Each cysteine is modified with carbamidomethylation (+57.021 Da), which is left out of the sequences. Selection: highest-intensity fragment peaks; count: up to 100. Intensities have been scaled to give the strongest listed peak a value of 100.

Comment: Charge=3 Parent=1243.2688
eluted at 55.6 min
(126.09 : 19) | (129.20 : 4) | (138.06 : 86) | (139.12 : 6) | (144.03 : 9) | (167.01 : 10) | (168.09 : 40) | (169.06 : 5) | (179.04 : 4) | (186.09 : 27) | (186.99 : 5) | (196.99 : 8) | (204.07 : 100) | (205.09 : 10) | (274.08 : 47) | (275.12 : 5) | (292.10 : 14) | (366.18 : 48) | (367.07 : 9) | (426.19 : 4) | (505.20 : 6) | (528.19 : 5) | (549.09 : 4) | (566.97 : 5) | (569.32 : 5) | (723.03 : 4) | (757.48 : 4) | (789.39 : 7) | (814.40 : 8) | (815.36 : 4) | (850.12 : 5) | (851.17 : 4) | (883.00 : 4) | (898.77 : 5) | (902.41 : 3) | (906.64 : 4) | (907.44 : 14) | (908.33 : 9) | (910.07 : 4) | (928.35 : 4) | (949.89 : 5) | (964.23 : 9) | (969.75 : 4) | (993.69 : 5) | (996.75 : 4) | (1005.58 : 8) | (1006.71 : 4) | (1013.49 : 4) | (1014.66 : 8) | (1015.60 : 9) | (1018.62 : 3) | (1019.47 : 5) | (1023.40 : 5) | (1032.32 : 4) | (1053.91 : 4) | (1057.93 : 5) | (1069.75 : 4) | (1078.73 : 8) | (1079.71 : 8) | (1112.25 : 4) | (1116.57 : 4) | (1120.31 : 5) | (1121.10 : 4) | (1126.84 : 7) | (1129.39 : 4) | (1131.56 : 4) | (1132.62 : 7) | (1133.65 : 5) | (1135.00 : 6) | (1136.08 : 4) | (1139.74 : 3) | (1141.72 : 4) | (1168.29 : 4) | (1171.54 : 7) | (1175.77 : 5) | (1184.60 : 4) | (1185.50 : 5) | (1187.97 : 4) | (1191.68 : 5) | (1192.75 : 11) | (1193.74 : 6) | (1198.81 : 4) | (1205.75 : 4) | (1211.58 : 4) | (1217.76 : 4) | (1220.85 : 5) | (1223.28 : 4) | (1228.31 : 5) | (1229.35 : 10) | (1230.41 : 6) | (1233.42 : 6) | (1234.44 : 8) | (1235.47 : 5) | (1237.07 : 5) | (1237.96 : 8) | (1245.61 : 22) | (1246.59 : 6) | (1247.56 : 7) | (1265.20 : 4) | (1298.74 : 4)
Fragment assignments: 204.07 y2 +GK, 505.20 y4 +WD, 789.39 y6 +HF, 1032.32 y8 +QD, 1131.56 y9 +V, 1015.60 y17++, 1298.74 y23++, 1018.62 b8, 1132.62 b9 +N, 814.40 b14++, 907.44 b16++ +AD, 964.23 b17++ +L, 1078.73 b19++ +TQ, 1192.75 b21++ +ID, 186.09 y2-H2O, 1245.61 y10 or b10, 1133.65 b9 M+1
Sequence: ILKDHNCHNLPEGVADLTQIDVNVQDHFWDGK, confident, 99%
Modified residues: only the fixed ones; Formula: C163H247N47O52S; Matched intensity: 27%; Bond coverage: 13 of 31; Taxon: Homo sapiens; Stretches of unproven order: I1-H8, L10-V14, T18-Q19, I20-D21, V22-N23, Q25-D26, H27-F28, W29-D30, G31-K32

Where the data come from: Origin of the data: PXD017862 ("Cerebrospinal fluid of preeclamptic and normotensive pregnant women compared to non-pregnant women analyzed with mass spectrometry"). The sample comes from Homo sapiens. Experimental condition: material: cerebrospinal fluid; clinical group: non-pregnant. Enzymatic digestion was performed using trypsin. Measured on Orbitrap Fusion Lumos (HCD). Expect fragment mass errors of up to 0.5 m/z.